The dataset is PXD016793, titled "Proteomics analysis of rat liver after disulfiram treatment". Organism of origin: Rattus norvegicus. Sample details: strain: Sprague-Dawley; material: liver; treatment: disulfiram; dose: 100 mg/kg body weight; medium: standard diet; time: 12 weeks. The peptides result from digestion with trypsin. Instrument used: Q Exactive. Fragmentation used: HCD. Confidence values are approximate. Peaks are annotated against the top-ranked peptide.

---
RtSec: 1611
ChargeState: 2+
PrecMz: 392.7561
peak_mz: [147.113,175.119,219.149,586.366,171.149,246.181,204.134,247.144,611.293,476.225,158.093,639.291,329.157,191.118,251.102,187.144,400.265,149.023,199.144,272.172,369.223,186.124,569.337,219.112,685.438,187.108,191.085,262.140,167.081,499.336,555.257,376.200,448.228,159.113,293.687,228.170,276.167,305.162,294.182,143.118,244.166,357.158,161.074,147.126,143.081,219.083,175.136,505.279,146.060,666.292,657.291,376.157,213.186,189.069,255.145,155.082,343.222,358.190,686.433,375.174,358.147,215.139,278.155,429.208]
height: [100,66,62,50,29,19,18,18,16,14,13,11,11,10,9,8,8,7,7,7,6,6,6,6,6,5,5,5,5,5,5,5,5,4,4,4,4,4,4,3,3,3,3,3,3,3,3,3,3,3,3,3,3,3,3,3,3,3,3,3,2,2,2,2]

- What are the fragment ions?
  y1-NH3 = 158.093 | a2 = 171.149 | y1 = 175.119 | b2 = 199.144 | y2-NH3 = 255.145 | y2 = 272.172 | y5++ = 293.687 | y6++ = 343.222 | y3 = 400.265 | y4 = 499.336 | y5-NH3 = 569.337 | y5 = 586.366 | y6 = 685.438

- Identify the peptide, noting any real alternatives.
  VVSVKPR
Match confidence: 99%

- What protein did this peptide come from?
  Starch-binding domain-containing protein 1 (Stbd1, Q5FVN1), residues 231 to 237.

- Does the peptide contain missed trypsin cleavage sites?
  None.